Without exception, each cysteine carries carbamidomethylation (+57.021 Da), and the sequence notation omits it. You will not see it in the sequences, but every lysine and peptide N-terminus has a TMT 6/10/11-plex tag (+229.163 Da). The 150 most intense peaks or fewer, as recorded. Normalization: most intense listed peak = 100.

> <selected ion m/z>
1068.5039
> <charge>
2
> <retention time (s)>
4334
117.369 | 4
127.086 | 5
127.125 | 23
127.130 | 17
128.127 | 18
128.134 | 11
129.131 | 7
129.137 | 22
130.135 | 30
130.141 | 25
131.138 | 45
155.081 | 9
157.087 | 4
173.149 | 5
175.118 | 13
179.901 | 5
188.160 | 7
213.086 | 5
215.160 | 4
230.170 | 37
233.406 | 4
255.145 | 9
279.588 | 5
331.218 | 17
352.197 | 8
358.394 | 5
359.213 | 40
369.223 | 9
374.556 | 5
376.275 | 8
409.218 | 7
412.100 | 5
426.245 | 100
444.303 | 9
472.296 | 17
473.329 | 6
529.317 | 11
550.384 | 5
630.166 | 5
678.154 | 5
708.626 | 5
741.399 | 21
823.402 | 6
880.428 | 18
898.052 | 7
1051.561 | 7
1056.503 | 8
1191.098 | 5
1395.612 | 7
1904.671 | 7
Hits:
#1 ELGPDGEEAEGPGAGDGPPR [99%]
Modified residues: only the fixed ones
Calculated monoisotopic mass: 2134.9970 Da
Bonds covered: 10 of 19
From protein: Negative elongation factor E (NELFE, P18615)
Residues: 145-164
Peak annotations:
m/z 127.086: int(GP-CO)
m/z 127.125: tag reporter
m/z 127.130: tag reporter
m/z 128.127: tag reporter
m/z 128.134: tag reporter
m/z 129.131: tag reporter
m/z 129.137: tag reporter
m/z 130.135: tag reporter
m/z 130.141: tag reporter
m/z 131.138: tag reporter
m/z 155.081: int(GP)
m/z 175.118: y1
m/z 213.086: int(PD)
m/z 230.170: intact tag
m/z 255.145: y2-NH3
m/z 331.218: a1
m/z 352.197: y3-NH3
m/z 359.213: b1
m/z 369.223: y3
m/z 409.218: y4-NH3
m/z 426.245: y4
m/z 444.303: a2
m/z 472.296: b2
m/z 529.317: b3
m/z 741.399: b5
m/z 823.402: y9
m/z 880.428: y10
m/z 1056.503: b8
m/z 1395.612: y15

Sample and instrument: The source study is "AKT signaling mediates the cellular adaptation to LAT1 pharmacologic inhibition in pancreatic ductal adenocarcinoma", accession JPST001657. Sample source (organism): Homo sapiens. Sample conditions: strain: MIA PaCa-2; material: cells. Digestion: trypsin. Data acquired on Q Exactive.